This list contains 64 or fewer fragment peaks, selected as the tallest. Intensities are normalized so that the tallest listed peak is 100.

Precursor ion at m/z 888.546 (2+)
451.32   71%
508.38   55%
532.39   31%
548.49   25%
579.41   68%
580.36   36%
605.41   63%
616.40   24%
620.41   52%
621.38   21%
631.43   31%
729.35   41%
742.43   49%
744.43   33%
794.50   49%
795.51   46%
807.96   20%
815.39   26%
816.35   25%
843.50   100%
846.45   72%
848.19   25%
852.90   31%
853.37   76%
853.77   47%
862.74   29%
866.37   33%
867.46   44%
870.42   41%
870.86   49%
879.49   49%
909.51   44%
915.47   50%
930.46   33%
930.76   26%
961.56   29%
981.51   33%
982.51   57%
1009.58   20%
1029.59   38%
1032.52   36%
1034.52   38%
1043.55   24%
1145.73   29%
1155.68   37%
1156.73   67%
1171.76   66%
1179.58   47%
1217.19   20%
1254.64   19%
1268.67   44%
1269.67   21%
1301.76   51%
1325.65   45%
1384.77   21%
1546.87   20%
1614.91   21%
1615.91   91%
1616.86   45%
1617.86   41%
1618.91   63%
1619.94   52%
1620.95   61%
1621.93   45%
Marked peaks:
mz,ion
451.32,y1 +K[TMTpro]
548.49,y2 +P
605.41,y3 +G
846.45,y5 +LQ
961.56,y6 +D
1032.52,y7 +A
1145.73,y8 +L
1301.76,y10 +GV
532.39,b3 +[TMTpro]-AVG
631.43,b4 +V
744.43,b5 +L
815.39,b6 +A
930.76,b7 +D
1043.55,b8 +L
1171.76,b9 +Q
879.49,prec-H2O²⁺
Best match: [TMTpro]-AVGVLADLQGPK[TMTpro]
Certainty: confident, 99%
Alternatives: none in contention
Elemental formula: C68[13C]14H140N16[15N]4O22 | Intensity explained: 25% | Cleavages seen: 10 of 11 | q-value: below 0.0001 | Protein match: Pyruvate kinase (KY5_5549c, A0A291QGB3)

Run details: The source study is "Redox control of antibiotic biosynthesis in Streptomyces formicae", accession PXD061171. The sample is from Streptomyces formicae. Conditions of this sample: material: whole-cell biomass; medium: SFM agar; time: 5 days growth. Digestion of the proteins employed trypsin. Spectra were recorded on Orbitrap Eclipse using CID fragmentation. The fragment scans are low resolution (about ±0.5 m/z).